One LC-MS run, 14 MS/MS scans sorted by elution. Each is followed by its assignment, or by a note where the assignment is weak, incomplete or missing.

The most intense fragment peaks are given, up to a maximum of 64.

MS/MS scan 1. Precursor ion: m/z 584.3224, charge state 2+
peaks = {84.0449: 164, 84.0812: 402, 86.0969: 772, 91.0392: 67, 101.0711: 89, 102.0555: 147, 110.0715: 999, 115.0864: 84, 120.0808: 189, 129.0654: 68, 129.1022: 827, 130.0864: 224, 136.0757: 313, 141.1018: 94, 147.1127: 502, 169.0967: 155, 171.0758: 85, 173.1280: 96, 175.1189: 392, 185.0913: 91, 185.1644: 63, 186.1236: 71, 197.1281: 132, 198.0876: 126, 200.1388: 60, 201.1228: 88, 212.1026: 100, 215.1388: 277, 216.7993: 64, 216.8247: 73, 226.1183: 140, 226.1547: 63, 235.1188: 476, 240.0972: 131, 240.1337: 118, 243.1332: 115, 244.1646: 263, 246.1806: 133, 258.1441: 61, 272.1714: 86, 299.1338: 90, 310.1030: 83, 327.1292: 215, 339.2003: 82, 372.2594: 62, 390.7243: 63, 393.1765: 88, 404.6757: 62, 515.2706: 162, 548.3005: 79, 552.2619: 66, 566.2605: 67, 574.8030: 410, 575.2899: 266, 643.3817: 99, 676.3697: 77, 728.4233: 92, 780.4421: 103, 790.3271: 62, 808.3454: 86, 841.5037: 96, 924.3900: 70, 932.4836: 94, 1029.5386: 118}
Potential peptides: {"(+26)-NGELENIKPK": 0.75}
Ion assignments: Imm-E-H2O at 84.04; Imm-K-NH3 at 84.08; Imm-L/I at 86.10; Imm-E at 102.06; y1-H2O at 129.10; y1-NH3 at 130.09; y1 at 147.11; b2 at 198.09; y2-H2O at 226.15; y2 at 244.16; a3 at 299.13; b3-NH3 at 310.10; b3 at 327.13; y3 at 372.26; y6 at 728.42; y7 at 841.50

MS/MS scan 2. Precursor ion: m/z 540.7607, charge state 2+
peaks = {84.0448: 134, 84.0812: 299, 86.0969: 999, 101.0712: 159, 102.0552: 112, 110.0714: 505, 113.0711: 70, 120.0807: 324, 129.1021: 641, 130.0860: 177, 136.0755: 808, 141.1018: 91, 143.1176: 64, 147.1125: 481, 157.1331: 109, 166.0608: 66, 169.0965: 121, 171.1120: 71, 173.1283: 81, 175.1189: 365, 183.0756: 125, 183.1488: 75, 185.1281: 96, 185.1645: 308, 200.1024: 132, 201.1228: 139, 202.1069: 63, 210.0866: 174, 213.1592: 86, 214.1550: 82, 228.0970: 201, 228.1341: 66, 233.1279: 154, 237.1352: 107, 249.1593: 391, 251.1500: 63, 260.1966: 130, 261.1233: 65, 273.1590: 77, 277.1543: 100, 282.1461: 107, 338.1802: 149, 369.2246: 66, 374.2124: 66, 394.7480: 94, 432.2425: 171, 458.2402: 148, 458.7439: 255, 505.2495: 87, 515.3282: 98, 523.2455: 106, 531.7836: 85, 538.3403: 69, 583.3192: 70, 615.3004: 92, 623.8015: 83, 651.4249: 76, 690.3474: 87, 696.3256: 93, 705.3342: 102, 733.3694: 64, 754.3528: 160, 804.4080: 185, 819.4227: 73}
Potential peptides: {"(+26)-NSVFQQGM(ox)K": 0.35}
Ion assignments: Imm-Q-NH3 at 84.04; Imm-K-NH3 at 84.08; Imm-Q at 101.07; a1 at 113.07; Imm-F at 120.08; y1-H2O at 129.10; y1-NH3 at 130.09; y1 at 147.11; a2 at 200.10; b2-H2O at 210.09; b2 at 228.10; y6 at 754.35

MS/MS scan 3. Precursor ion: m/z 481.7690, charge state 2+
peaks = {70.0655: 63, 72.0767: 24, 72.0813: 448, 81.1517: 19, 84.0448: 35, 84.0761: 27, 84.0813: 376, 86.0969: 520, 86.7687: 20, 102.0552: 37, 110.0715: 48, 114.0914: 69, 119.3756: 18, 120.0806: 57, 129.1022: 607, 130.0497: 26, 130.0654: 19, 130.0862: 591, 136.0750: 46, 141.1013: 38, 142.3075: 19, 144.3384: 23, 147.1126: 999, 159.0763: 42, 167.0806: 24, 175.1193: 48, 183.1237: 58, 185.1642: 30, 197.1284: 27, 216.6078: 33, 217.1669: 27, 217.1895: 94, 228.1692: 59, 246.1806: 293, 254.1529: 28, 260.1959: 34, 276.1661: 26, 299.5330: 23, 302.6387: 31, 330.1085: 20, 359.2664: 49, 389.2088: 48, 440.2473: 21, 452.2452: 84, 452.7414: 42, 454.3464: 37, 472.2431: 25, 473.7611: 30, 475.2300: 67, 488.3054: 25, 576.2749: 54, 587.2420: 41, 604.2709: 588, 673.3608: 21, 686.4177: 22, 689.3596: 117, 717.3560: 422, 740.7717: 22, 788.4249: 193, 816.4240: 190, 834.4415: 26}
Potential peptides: {"(+26)-RYEEIVK": 0.80}
Ion assignments: Imm-V at 72.08; Imm-E-H2O at 84.04; Imm-K-NH3 at 84.08; Imm-L/I at 86.10; Imm-E at 102.06; y1-H2O at 129.10; y1-NH3 at 130.09; Imm-Y at 136.08; y1 at 147.11; b1 at 183.12; y2-H2O at 228.17; y2 at 246.18; b4 2+ at 302.64; y3 at 359.27; b3 at 475.23; y4 at 488.31; a4 at 576.27; b4-NH3 at 587.24; b4 at 604.27; a5 at 689.36; b5 at 717.36; a6 at 788.42; b6 at 816.42

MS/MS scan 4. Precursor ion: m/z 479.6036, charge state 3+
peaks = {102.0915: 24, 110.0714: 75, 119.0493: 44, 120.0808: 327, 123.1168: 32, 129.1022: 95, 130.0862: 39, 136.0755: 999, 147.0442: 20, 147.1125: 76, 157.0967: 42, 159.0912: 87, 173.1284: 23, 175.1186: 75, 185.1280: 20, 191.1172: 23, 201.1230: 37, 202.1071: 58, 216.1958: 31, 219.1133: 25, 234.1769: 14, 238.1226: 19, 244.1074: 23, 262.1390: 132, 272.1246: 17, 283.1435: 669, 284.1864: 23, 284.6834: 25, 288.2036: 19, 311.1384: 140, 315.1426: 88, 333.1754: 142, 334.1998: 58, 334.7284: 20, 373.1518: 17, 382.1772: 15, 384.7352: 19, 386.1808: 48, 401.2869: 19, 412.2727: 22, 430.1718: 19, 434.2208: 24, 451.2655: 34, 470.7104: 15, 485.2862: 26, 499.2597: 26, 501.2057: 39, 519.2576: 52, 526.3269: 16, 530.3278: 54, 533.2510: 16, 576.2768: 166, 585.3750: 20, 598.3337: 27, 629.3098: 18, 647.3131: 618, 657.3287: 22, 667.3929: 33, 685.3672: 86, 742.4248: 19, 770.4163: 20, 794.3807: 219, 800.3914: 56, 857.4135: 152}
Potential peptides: {"RNLN(deam)GTLHELLR": 0.65, "RN(deam)LNGTLHELLR": 0.15}
The site of the modification is ambiguous.
Ion assignments (best match): Imm-H at 110.07; y1 at 175.12; y2 at 288.20; y5 2+ at 334.20; y3 at 401.29; b4 at 499.26; y4 at 530.33; b6 at 657.33; y5 at 667.39; a7 at 742.42; b7 at 770.42

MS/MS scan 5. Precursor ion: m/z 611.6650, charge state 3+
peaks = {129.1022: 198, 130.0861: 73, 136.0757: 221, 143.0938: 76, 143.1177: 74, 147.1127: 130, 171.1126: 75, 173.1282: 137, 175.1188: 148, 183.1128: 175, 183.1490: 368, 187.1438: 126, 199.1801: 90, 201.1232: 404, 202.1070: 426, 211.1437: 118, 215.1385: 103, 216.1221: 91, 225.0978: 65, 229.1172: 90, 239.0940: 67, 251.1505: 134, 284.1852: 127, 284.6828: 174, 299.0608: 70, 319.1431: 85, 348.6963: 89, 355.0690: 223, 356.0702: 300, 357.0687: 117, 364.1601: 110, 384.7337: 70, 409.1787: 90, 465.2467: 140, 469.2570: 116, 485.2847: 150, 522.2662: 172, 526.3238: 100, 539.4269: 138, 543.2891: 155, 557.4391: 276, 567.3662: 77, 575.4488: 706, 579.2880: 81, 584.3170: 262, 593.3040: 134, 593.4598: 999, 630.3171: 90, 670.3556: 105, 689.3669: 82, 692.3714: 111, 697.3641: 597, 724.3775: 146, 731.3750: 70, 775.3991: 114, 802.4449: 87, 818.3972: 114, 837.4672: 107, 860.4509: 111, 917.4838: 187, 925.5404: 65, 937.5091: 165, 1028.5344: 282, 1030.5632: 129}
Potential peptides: {"LGIN(deam)GVHLPLSTSPNQGK": 0.85}
Calculated mass: 1831.9792 Da
Ion assignments: y1-H2O at 129.10; y1-NH3 at 130.09; a2 at 143.12; y1 at 147.11; b2 at 171.11; y5 at 543.29; y6 at 630.32; b7 at 692.37; y7 at 731.38; y15 2+ at 775.40; y8 at 818.40; y17 2+ at 860.45; y10 at 1028.53

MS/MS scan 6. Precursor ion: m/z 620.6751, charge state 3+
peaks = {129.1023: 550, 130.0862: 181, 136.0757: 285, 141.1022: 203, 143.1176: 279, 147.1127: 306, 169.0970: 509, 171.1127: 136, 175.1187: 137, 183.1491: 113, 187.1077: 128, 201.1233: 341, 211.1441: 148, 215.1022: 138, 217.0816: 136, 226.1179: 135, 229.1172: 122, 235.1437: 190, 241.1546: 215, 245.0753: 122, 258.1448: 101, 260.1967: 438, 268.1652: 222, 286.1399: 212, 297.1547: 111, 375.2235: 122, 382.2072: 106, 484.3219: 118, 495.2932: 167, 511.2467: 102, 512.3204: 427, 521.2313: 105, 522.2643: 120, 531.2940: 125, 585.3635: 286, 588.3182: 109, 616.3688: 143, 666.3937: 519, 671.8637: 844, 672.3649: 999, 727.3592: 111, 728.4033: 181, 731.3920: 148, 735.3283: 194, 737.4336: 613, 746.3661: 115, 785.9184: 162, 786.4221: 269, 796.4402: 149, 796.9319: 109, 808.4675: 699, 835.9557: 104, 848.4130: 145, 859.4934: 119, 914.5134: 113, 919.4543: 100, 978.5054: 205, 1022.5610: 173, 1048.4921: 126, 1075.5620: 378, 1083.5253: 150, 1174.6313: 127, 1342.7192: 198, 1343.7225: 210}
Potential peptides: {"(+26)-ELHDVDLAEVKPLVEK": 0.25}
Ion assignments: y1-H2O at 129.10; y1-NH3 at 130.09; y1 at 147.11; a2 at 241.15; y2-H2O at 258.14; y3 at 375.22; b4 at 521.23; y14 3+ at 531.29; y5 at 585.36; b6 at 735.33; y14 2+ at 796.44; b7 at 848.41; b8 at 919.45; b9 at 1048.49

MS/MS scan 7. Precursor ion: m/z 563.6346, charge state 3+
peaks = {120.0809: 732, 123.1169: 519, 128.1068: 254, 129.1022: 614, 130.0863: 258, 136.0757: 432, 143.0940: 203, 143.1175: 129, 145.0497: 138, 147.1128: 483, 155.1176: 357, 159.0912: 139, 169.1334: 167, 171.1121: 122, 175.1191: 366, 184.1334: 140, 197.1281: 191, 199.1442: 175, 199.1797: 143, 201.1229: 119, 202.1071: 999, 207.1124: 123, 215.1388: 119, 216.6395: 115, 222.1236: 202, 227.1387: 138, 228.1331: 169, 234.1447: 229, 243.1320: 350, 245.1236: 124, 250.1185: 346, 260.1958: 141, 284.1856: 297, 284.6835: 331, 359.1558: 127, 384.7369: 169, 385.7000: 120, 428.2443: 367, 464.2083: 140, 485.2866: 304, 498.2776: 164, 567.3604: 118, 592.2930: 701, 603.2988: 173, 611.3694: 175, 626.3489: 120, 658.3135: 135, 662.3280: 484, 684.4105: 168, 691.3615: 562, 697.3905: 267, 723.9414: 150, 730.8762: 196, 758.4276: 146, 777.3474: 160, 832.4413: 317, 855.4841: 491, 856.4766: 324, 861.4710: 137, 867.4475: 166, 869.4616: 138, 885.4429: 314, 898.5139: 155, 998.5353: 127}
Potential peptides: {"(ac)-KADIGVAMGIVGSDVSK": 0.50}
Ion assignments: y1-H2O at 129.10; y1-NH3 at 130.09; a1 at 143.12; y1 at 147.11; b1 at 171.11; int(GVA) at 228.13; y2 at 234.14; int(VGSD) at 359.16; y6 at 592.29; b6 at 626.35; y7 at 691.36; b7 at 697.39; y9 at 861.47; b9-H2O at 867.45; b9 at 885.44; b10 at 998.54

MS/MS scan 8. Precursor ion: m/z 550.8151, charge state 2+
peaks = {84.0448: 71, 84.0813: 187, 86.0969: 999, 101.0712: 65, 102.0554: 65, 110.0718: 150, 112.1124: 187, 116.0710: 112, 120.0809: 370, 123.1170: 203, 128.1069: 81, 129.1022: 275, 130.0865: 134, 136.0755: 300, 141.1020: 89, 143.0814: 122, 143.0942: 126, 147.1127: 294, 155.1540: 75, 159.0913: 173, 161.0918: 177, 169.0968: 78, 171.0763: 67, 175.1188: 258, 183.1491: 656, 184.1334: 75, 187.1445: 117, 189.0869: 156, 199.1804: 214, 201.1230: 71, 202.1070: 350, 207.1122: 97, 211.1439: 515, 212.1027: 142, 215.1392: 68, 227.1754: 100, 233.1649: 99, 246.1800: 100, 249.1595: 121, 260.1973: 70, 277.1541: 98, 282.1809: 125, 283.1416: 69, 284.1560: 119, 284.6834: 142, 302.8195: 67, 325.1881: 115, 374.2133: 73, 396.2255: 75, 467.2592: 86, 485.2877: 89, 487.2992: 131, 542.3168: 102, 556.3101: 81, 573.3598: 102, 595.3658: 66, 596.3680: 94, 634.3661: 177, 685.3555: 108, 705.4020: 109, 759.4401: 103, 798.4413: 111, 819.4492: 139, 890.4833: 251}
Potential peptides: {"(+26)-LAANAFLAQR": 0.85}
Calculated mass: 1099.6138 Da
Ion assignments: Imm-Q-NH3 at 84.04; Imm-L/I at 86.10; Imm-Q at 101.07; a1 at 112.11; Imm-F at 120.08; int(AA) at 143.08; y1 at 175.12; a2 at 183.15; b2 at 211.14; b3 at 282.18; y3 at 374.21; b4 at 396.23; b5 at 467.26; y4 at 487.30; y5 at 634.37; y6 at 705.40; b8 at 798.44; y7 at 819.45; y8 at 890.48

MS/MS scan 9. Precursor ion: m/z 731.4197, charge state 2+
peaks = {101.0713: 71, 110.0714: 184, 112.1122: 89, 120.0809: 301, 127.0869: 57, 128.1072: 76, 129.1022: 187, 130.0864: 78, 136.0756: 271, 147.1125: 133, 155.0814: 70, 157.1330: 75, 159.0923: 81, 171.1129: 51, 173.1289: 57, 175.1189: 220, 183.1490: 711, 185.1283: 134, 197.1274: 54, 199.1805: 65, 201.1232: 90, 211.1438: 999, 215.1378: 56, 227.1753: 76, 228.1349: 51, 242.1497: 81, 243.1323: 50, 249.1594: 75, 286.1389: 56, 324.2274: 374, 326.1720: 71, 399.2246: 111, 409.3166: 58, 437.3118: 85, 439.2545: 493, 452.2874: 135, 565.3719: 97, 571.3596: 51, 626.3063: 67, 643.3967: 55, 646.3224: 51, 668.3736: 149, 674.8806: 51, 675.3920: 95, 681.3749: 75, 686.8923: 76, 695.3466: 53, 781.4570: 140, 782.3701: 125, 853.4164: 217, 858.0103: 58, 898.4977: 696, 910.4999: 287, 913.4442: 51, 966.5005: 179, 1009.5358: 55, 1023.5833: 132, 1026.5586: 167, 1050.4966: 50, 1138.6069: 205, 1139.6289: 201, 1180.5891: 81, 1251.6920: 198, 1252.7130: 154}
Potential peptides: {"(+26)-LALDIEITTYRK": 0.85}
Calculated mass: 1460.8239 Da
Ion assignments: a1 at 112.11; y1-H2O at 129.10; y1-NH3 at 130.09; Imm-Y at 136.08; y1 at 147.11; int(AL-CO) at 157.13; a2 at 183.15; int(AL) at 185.13; int(IT-H2O) at 197.13; b2 at 211.14; int(IT) at 215.14; int(IE) at 243.13; b3 at 324.23; b4 at 439.25; y5 at 668.37; b6 at 681.37; y6 at 781.46; y7 at 910.50; y8 at 1023.58; y9 at 1138.61; y10 at 1251.69

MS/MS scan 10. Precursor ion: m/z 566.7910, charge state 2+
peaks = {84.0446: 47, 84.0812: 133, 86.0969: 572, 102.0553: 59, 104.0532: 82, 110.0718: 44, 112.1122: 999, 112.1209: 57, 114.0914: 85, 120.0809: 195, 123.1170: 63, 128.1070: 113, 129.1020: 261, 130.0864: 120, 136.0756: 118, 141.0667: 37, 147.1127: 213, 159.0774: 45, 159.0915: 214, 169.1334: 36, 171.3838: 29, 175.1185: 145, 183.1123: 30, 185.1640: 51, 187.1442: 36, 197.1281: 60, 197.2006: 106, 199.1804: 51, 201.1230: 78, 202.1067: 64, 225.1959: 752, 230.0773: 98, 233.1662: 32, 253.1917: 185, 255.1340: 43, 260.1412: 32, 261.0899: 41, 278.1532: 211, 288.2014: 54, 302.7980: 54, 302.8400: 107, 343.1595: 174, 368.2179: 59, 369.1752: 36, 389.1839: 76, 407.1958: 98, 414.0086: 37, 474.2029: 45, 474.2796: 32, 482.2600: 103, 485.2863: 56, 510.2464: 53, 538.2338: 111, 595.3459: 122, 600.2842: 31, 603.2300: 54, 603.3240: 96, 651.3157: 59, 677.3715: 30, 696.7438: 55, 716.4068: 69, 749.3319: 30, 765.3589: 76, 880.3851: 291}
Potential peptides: {"(+26)-ILDNLMEMK": 0.85}
Calculated mass: 1131.5668 Da
Ion assignments: Imm-E-H2O at 84.04; Imm-K-NH3 at 84.08; Imm-L/I at 86.10; Imm-E at 102.06; Imm-M at 104.05; a1 at 112.11; y1-H2O at 129.10; y1-NH3 at 130.09; y1 at 147.11; a2 at 225.20; int(DN) at 230.08; b2 at 253.19; y2-H2O at 260.14; int(ME) at 261.09; y2 at 278.15; int(LDN) at 343.16; b3 at 368.22; y3-H2O at 389.18; y3 at 407.20; int(DNLM) at 474.20; b4 at 482.26; y4 at 538.23; b5 at 595.35; y5 at 651.32; y6 at 765.36; y7 at 880.39

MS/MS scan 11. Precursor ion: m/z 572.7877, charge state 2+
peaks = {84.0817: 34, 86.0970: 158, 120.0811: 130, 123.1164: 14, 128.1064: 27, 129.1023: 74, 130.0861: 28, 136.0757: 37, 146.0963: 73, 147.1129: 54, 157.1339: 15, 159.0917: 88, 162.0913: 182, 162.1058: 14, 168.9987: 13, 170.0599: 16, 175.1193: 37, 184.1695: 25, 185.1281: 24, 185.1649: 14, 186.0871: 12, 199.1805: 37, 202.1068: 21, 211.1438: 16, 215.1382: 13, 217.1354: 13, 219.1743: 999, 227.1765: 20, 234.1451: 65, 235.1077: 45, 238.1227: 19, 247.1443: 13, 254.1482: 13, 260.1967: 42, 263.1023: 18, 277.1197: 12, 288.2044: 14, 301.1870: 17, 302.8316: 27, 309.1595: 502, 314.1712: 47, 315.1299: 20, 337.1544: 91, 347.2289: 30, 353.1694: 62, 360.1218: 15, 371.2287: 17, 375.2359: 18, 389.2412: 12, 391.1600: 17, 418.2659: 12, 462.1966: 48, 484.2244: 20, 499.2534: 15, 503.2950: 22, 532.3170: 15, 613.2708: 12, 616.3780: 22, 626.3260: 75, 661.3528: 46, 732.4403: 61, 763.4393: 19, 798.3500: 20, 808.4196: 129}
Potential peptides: {"(+26)-FYFENALSK": 0.80}
Ion assignments: Imm-K-NH3 at 84.08; Imm-L/I at 86.10; Imm-F at 120.08; y1-H2O at 129.10; y1-NH3 at 130.09; Imm-Y at 136.08; a1 at 146.10; y1 at 147.11; y2 at 234.15; a2 at 309.16; int(ENA) at 315.13; b2 at 337.15; y3 at 347.23; int(FEN) at 391.16; y4 at 418.27; int(FENA) at 462.20; b3 at 484.22; b4 at 613.27; y6 at 661.35; b6 at 798.35; y7 at 808.42

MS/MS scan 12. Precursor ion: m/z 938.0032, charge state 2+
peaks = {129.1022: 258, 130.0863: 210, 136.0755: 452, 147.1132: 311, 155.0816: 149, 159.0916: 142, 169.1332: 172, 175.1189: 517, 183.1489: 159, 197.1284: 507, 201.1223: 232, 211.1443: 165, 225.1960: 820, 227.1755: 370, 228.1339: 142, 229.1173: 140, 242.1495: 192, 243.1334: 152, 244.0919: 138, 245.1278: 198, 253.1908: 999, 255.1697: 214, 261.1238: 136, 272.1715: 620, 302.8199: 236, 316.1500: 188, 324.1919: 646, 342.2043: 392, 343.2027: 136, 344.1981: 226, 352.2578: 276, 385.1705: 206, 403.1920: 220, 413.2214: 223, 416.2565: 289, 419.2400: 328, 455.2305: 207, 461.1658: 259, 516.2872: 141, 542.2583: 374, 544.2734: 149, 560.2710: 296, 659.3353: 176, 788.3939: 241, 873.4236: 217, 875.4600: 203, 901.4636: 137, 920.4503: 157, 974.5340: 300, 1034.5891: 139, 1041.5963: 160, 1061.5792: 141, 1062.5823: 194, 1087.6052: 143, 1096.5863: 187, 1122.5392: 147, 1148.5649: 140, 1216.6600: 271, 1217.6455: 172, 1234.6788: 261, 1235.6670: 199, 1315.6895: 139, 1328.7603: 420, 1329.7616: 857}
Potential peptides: {"(+26)-LGFSEVELVQMVVDGVK": 0.90}
Calculated mass: 1873.9859 Da
Ion assignments: y1-H2O at 129.10; y1-NH3 at 130.09; y1 at 147.11; a2 at 169.13; b2 at 197.13; int(SEV) at 316.15; int(VEL-H2O) at 324.19; int(VEL) at 342.20; b3 at 344.20; b4-H2O at 413.22; b5-H2O at 542.26; b5 at 560.27; b6 at 659.34; b7 at 788.39; y8 at 875.46; b8 at 901.46; y9 at 974.53; y10 at 1087.61; y11 at 1216.66

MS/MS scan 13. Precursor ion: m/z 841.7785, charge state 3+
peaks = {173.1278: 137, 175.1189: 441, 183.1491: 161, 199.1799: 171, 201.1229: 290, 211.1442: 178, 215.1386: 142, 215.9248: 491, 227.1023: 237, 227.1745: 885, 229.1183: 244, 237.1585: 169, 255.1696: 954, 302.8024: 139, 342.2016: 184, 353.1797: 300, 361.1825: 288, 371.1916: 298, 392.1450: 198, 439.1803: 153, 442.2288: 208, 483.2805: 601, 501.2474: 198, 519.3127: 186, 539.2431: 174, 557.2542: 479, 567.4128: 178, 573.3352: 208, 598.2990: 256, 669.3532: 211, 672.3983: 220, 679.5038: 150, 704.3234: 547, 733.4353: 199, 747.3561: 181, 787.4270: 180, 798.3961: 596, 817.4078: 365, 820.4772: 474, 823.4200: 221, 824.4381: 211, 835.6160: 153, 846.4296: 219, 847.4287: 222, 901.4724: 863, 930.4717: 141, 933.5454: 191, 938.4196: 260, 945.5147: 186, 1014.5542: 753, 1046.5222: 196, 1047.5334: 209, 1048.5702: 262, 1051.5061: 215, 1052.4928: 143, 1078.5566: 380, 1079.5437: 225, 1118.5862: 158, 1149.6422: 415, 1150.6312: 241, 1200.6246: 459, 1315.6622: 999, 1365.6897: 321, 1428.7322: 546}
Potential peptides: {"(ac)-LGSAADFLLDISETDLSTLTASIK": 0.85}
Calculated mass: 2522.3003 Da
Ion assignments: y4-NH3 2+ at 201.12; int(LLD) at 342.20; b4-H2O at 353.18; b4 at 371.19; b5 at 442.23; y5 at 519.31; b6-H2O at 539.24; b6 at 557.25; b7 at 704.32; y7 at 733.44; b8 at 817.41; y8 at 820.48; y11 at 1149.64; y13 at 1365.69

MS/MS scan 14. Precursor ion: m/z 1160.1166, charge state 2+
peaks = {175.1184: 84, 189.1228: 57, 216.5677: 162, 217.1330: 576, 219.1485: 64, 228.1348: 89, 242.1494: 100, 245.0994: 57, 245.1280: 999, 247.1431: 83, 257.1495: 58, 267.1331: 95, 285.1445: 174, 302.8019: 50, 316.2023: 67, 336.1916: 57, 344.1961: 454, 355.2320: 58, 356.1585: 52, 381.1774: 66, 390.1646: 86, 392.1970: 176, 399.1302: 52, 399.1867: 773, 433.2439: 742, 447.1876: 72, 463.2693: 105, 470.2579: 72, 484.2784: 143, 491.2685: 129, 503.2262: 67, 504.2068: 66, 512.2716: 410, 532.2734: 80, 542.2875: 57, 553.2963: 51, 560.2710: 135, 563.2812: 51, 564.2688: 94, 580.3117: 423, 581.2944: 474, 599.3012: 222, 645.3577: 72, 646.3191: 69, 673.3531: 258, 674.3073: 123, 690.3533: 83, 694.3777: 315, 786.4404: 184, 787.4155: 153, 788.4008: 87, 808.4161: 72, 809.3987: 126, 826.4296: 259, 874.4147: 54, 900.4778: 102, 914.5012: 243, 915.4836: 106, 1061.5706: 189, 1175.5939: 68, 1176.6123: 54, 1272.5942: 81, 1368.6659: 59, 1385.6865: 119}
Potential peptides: {"(ac)-LENLSLNPYEGLLLQFPFVA": 0.90}
Calculated mass: 2318.2198 Da
Ion assignments: y2 at 189.12; int(FP-CO) at 217.13; int(FV-CO) at 219.15; int(NL) at 228.13; int(LQ) at 242.15; int(FP) at 245.13; int(FV) at 247.14; a2 at 257.15; b2-H2O at 267.13; b2 at 285.14; y3 at 336.19; int(PFV) at 344.20; int(LLQ) at 355.23; b3-H2O at 381.18; int(PYE) at 390.16; int(FPF) at 392.20; b3 at 399.19; y4 at 433.24; int(PYEG) at 447.19; a4 at 484.28; int(NPYE) at 504.21; b4 at 512.27; int(PYEGL) at 560.27; y5 at 580.31; b5-H2O at 581.29; b5 at 599.30; int(PYEGLL) at 673.35; b6-H2O at 694.38; b7-H2O at 808.42; b7-NH3 at 809.40; b7 at 826.43; b12-NH3 at 1368.67; b12 at 1385.69

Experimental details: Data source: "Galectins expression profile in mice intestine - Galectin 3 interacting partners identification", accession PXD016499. Organism: Mus musculus. Experimental condition: strain: C57BL/6; material: jejunum enterocytes. The peptides result from digestion with trypsin. Method used for fragmentation: HCD.